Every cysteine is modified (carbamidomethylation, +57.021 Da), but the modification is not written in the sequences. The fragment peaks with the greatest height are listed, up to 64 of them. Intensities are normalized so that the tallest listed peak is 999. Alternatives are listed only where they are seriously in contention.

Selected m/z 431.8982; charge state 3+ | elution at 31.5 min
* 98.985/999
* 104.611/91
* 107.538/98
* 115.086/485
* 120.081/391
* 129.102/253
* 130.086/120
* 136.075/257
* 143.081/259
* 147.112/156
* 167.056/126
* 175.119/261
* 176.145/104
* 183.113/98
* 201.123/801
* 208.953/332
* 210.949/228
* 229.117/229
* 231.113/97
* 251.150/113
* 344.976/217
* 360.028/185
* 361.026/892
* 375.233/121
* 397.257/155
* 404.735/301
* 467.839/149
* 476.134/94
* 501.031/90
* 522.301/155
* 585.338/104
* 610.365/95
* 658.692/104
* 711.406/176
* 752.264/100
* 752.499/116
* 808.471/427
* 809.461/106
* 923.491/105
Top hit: AADLDPTNVHIK, almost certain, 99%
Molecular formula: C56H92N16O19
Precursor mass error: +0.2 ppm
Explained intensity: 28%
Protein: Uncharacterized protein (ASPBRDRAFT_51995, A0A1L9UXH1)
Marked peaks:
- y1, 147.112
- y3, 397.257
- y5, 610.365
- y6, 711.406
- y7, 808.471
- y7^2+, 404.735
- y8, 923.491
- b2, 143.081
- y1-18, 129.102
- y1-17, 130.086
- a2, 115.086

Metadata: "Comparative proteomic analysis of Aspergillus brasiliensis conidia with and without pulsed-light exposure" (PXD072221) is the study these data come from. Species of origin: Aspergillus brasiliensis CBS 101740. Experimental condition: strain: CBS 101740; material: conidia; treatment: untreated control; dose: 0 J/cm2. The enzyme used for digestion was trypsin. MS used: Q Exactive HF.